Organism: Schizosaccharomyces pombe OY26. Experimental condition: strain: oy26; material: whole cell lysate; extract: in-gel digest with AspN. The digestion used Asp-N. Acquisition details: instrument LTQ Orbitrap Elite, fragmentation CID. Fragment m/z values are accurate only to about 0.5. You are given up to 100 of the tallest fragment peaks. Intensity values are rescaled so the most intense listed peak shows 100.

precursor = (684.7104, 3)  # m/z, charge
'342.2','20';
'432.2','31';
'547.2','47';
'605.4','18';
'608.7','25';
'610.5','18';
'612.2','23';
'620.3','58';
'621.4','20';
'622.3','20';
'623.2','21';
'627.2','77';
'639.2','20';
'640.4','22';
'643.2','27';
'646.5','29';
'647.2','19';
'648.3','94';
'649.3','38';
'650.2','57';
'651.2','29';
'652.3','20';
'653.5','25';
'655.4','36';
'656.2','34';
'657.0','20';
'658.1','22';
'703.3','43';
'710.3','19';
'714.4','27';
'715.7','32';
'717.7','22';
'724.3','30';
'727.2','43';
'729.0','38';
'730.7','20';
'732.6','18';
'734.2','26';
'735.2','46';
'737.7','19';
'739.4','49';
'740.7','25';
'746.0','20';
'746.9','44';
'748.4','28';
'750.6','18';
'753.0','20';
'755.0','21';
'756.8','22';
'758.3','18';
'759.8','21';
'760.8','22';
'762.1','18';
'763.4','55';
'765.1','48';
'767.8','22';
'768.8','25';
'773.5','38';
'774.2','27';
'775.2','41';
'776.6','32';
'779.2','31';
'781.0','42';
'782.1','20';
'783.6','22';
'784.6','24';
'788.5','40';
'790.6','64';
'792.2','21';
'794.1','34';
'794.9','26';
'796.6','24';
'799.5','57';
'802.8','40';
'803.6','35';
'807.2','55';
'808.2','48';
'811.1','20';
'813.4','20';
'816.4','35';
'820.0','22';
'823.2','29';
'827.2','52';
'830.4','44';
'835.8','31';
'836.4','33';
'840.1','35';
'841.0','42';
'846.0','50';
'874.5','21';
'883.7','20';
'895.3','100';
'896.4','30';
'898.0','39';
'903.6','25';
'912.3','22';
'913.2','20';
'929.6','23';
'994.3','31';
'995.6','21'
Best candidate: DILIKKAYLVSC[+57.0215]TN[+0.9840]GRLS [0.98]
Modified residues: carbamidomethylation on C12 and deamidation on N14
Chemical formula: C90H154N24O28S
Calculated monoisotopic mass: 2051.1085 Da
Share of listed intensity explained: 17%
Taxon: Schizosaccharomyces pombe
Neutral mass: 2051.109 Da
Stretches of unproven order: D1-L3, K6-L9, G15-S18
Interpreted peaks: 895.3 is y8, 648.3 is y6, 799.5 is y14++, 547.2 is y5, 735.2 is y13++, 649.3 is y6 isotope, 994.3 is y9, 432.2 is y4, 896.4 is y8 isotope, 623.2 is b11++, 342.2 is b3, 811.1 is b14++